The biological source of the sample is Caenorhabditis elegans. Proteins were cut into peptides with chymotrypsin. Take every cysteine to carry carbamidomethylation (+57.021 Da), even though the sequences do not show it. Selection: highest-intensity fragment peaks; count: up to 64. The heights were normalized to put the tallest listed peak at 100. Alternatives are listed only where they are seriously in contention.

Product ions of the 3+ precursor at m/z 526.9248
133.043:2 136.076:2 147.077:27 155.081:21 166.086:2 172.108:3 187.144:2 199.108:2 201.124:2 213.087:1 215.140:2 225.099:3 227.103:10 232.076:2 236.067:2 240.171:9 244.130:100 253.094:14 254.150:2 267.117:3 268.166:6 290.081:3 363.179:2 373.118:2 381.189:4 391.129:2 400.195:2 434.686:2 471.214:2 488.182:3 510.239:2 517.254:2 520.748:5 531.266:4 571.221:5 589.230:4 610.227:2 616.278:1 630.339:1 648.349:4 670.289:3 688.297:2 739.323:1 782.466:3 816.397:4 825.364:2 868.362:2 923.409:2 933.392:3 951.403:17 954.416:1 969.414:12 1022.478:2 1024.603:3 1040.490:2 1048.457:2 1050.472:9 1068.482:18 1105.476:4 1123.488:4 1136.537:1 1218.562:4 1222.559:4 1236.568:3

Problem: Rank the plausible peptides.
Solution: DHKPTCETVPGLPQ, confident

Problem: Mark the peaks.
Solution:
y2: 244.130
y1: 147.077
internal-PG: 155.081
b9: 1068.482
b8-H2O: 951.403
b2: 253.094
b8: 969.414
y2-NH3: 227.103
b9-H2O: 1050.472
internal-PGL: 268.166
b3: 381.189
b11: 1222.559
internal-PTCET: 589.230
internal-PTCE: 488.182
a2: 225.099
internal-CE: 290.081
internal-TCE: 391.129
internal-TCE-H2O: 373.118
internal-TV: 201.124
internal-PTCETV: 688.297
b7++: 434.686
b7: 868.362
internal-VPG: 254.150
y11+++: 400.195
internal-PT: 199.108
a9: 1040.490
imm. C(cam): 133.043
b3-H2O: 363.179
b6: 739.323